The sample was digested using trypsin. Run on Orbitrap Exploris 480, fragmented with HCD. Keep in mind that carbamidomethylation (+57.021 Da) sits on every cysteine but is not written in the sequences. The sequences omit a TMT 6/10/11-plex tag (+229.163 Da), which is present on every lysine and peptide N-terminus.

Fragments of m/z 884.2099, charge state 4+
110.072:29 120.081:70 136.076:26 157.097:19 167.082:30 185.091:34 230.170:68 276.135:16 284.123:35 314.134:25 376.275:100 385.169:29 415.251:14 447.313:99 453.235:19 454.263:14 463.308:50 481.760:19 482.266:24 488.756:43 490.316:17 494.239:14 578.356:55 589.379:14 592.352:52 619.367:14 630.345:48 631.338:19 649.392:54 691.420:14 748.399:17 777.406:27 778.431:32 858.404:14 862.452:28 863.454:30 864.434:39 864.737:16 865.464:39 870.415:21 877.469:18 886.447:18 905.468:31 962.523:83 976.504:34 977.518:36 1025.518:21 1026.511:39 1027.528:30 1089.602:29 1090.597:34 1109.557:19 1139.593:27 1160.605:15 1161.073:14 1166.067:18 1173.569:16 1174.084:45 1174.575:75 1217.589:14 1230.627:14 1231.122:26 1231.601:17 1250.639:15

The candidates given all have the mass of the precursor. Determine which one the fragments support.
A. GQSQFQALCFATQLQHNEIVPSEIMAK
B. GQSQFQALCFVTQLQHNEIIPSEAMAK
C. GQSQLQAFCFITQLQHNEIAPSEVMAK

Option B. Matched ions (b and y): 10 for A, 15 for B and 7 for C.

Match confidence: 0.99
Fragment annotation: 376.275: y1; 447.313: y2; 962.523: y7; 120.081: F immonium; 230.170: tag ion; 578.356: y3; 649.392: y4; 630.345: b4; 865.464: y6; 1090.597: b8 iso1; 976.504: b7; 778.431: y5; 905.468: b6; 1089.602: b8; 110.072: H immonium; 385.169: internal PSEA; 777.406: b5; 314.134: internal PSE; 481.760: y7^2; 877.469: a6; 1231.601: b9-H2O; 1173.569: b18^2; 494.239: internal HNEI; 415.251: b2